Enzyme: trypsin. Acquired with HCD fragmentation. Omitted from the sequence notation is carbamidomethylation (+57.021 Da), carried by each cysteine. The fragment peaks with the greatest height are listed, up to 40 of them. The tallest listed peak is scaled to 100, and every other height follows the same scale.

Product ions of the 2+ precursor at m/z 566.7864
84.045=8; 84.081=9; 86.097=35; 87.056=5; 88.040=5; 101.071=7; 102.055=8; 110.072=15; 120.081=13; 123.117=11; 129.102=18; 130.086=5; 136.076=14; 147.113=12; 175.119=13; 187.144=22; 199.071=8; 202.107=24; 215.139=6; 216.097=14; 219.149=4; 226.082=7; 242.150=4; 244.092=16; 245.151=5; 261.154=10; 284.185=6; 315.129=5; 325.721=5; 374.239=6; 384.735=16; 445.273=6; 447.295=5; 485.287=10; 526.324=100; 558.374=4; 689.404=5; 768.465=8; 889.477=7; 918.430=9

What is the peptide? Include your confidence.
{"NEAEMLAINK": "very high"}

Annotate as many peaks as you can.
m/z 84.045: immonium E-H2O
m/z 84.081: immonium K-NH3
m/z 86.097: immonium L/I
m/z 87.056: a1
m/z 102.055: immonium E
m/z 129.102: y1-H2O
m/z 130.086: y1-NH3
m/z 147.113: y1
m/z 216.097: a2
m/z 226.082: b2-H2O
m/z 244.092: b2
m/z 261.154: y2
m/z 315.129: b3
m/z 374.239: y3
m/z 445.273: y4
m/z 689.404: y6
m/z 889.477: y8

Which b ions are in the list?
b2 and b3.

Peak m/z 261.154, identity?
Identity of m/z 261.154: y2 - the last 2 residues (NK), charge 1+.

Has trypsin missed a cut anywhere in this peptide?
The peptide contains none.